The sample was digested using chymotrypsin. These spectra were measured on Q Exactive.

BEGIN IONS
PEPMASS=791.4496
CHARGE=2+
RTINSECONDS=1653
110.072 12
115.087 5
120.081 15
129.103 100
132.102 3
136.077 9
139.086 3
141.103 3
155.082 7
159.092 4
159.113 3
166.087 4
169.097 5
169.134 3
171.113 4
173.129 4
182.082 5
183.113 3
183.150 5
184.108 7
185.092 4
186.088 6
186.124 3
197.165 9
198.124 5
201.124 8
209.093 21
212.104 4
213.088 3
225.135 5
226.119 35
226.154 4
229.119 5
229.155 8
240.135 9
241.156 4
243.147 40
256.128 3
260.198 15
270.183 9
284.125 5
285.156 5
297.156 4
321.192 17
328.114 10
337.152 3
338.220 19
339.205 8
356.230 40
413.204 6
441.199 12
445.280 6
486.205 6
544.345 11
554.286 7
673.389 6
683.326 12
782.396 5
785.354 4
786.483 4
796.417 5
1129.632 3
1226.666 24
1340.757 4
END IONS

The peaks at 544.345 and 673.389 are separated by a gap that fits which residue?
The two peaks differ by 129.044; this matches glutamate (E), residue mass 129.043.

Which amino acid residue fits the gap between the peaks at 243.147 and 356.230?
Measured gap 113.083 versus residue mass 113.084: a match to leucine or isoleucine (L/I).

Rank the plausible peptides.
NKLPDDIIEVGQKL [99%]

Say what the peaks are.
y1 = 132.102, b2-H2O = 225.135, b2-NH3 = 226.119, b2 = 243.147, y2 = 260.198, int VGQ = 285.156, int PDD = 328.114, b3-H2O = 338.220, b3-NH3 = 339.205, b3 = 356.230, int LPDD = 441.199, y4 = 445.280, y5 = 544.345, int PDDII = 554.286, y6 = 673.389, b6 = 683.326, y7 = 786.483, b7 = 796.417, y10 = 1129.632, y11 = 1226.666

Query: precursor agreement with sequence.
Theoretical m/z = 791.4460, thus error = +4.6 ppm.

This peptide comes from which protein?
LysM domain-containing protein (NITMOv2_2298, A0A0K2GCW8), residues 200 to 213.

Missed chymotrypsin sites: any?
No missed sites.

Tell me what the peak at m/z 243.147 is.
m/z 243.147 is b2: the first 2 residues (NK), charge 1+.